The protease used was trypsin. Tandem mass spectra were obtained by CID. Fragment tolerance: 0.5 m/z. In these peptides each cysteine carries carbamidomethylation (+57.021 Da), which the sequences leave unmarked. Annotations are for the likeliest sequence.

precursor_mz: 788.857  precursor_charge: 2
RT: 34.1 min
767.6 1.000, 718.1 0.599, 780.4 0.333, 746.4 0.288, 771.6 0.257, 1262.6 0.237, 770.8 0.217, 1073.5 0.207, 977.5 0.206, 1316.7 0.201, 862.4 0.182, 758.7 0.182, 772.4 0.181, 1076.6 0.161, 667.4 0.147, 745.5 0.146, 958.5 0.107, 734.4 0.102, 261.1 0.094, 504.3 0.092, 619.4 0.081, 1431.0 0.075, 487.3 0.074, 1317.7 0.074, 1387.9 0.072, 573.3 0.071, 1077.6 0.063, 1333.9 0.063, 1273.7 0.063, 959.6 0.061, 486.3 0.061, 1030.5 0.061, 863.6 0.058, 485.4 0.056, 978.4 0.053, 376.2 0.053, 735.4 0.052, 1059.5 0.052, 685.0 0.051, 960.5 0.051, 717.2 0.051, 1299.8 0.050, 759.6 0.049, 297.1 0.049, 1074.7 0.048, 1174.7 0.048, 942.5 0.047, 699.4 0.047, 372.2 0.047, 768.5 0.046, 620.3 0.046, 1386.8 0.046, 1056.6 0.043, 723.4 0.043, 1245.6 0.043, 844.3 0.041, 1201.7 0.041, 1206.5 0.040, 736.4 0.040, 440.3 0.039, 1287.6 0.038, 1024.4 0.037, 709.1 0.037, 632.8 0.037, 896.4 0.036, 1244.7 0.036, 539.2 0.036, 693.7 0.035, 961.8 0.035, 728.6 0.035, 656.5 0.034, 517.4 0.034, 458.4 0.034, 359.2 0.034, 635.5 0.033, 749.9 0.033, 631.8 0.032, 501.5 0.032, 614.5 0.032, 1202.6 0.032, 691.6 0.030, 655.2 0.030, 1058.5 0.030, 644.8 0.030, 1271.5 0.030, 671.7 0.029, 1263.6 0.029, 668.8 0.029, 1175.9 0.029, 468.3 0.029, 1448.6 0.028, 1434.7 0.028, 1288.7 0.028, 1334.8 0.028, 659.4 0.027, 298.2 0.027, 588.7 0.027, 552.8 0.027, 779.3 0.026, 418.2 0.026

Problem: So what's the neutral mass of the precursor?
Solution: It comes to 1575.699 Da, via (m/z − 1.00728) × 2.

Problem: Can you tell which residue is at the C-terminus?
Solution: That is lysine (K).

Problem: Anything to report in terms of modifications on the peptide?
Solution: Yes. What should be reported: carbamylation on the N-terminus.

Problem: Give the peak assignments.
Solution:
718.1	y13 2+
1262.6	y11
1073.5	b10
977.5	y8
1316.7	b12
862.4	y7
1076.6	y9
667.4	y12 2+
958.5	b9
734.4	y6
261.1	y2
504.3	y4
619.4	y5
487.3	y4-NH3
1317.7	b12 isotope
1077.6	y9 isotope
959.6	b9 isotope
486.3	y4-H2O
863.6	y7 isotope
978.4	y8 isotope
735.4	y6 isotope
1059.5	y9-NH3
1074.7	b10 isotope
372.2	b4
1056.6	b10-NH3
1245.6	y11-NH3
1201.7	b11
1244.7	y11-H2O
359.2	y3-NH3
1202.6	b11 isotope
1058.5	y9-H2O
1263.6	y11 isotope
1434.7	y13

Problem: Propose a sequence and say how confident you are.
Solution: [Carbamyl]-VTAGEVDKDDQDNK, 0.85; or another sequence or form, 0.15